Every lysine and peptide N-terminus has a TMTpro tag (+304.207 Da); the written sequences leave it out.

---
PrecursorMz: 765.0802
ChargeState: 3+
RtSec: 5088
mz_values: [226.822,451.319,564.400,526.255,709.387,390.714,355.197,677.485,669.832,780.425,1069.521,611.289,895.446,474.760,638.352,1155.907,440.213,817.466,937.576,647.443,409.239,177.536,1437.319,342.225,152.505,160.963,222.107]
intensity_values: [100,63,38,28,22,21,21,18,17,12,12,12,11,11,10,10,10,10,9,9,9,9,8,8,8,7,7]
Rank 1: TTMAADSSSTVMELLK (prob. 99%)
Monoisotopic mass: 2292.2202 Da; Error: -0.6 ppm; Matched intensity: 39%; Backbone bonds with an ion: 9 of 15; Neutral mass: 2292.219 Da; Stretches of unproven order: T1-M3, S9-V11, M12-E13
Ion assignments:
451.319	y1
564.400	y2
638.352	b3
677.485	y3
709.387	b4
780.425	b5
895.446	b6
937.576	y5
1069.521	b8

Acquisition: The protease here was trypsin. Source instrument: Orbitrap Fusion Lumos.